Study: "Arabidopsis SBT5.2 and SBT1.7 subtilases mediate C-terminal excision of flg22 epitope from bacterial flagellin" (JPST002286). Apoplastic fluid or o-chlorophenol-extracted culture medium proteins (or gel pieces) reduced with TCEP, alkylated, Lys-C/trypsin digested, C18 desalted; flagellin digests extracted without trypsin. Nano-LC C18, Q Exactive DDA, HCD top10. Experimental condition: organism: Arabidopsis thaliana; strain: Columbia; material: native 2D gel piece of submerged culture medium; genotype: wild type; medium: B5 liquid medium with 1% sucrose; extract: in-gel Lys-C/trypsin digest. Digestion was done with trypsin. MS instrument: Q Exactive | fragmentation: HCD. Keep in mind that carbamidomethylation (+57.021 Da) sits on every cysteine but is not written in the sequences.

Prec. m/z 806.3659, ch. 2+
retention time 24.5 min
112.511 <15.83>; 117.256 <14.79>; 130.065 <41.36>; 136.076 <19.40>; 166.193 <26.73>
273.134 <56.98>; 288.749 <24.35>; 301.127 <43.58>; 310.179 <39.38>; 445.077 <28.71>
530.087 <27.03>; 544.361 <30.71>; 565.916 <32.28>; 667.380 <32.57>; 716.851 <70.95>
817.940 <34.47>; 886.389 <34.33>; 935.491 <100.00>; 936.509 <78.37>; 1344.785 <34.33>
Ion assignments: 935.491: y8, 273.134: a2, 301.127: b2, 310.179: y2, 667.380: y5, 136.076: Y immonium
Peptide: NWM[+15.9949]NDPNGPLFYK
How sure: strong
Not ruled out: -
Monoisotopic mass: 1610.7188 Da
Precursor error: -0.9 ppm
Matched intensity: 37%
Cleavages seen: 4 of 12